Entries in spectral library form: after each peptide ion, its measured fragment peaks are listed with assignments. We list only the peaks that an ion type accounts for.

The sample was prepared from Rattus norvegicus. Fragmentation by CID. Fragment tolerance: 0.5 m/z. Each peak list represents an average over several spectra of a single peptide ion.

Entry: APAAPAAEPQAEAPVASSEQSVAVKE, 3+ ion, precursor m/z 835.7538
ion 276.20: 145 <y2>
ion 446.30: 45 <y4>
ion 679.30: 57 <b8>
ion 680.30: 19 <b8 iso1>
ion 722.00: 30 <b16 2+>
ion 800.10: 20 <b18-H2O 2+>
ion 981.20: 48 <b21 2+>
ion 1021.60: 125 <b22-H2O 2+>
ion 1030.60: 48 <b22 2+>
ion 1066.20: 175 <b23 2+>
ion 1104.40: 37 <b12>
ion 1105.50: 20 <b12 iso1>
ion 1106.70: 40 <b24-H2O 2+>
ion 1115.40: 999 <b24 2+>
ion 1175.40: 70 <b13>
ion 1176.50: 35 <b13 iso1>
How sure: 0.99